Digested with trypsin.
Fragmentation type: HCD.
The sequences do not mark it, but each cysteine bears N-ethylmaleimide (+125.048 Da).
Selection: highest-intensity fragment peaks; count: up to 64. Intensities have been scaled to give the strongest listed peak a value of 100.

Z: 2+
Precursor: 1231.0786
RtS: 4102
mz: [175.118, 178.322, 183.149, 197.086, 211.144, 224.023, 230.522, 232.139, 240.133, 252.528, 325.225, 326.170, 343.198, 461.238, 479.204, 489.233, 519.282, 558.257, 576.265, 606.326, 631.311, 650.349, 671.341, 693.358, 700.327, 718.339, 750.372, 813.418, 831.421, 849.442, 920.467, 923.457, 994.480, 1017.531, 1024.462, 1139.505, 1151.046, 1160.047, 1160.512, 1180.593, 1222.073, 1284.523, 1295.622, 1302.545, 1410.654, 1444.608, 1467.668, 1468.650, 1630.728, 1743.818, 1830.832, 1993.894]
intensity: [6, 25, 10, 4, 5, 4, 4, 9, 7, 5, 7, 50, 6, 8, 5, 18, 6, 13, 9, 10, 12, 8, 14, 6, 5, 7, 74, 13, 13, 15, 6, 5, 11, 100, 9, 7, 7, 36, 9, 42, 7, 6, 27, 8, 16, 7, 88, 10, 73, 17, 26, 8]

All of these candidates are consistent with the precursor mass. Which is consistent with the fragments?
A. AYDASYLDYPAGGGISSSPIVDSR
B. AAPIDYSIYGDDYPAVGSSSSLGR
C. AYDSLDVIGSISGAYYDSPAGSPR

Option B: AAPIDYSIYGDDYPAVGSSSSLGR.

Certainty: very high
Fragment assignments:
- y(11), 1017.531
- y(15), 1467.668
- y(8), 750.372
- y(16), 1630.728
- internal PID, 326.170
- y(12), 1180.593
- y(22)^2, 1160.047
- y(13), 1295.622
- y(18), 1830.832
- internal PIDY, 489.233
- y(17), 1743.818
- y(14), 1410.654
- y(9), 849.442
- b(8)-18, 813.418
- b(8), 831.421
- b(6), 631.311
- b(9), 994.480
- internal PI-28, 183.149
- y(6), 606.326
- internal PIDYS, 576.265
- y(2), 232.139
- y(19), 1993.894
- b(3), 240.133
- b(7), 718.339
- y(22)-18^2, 1151.046
- prec-18^2, 1222.073
- b(13), 1444.608
- y(7), 693.358
- y(1), 175.118
- y(5), 519.282
- y(10), 920.467
- internal PI, 211.144
- b(7)-18, 700.327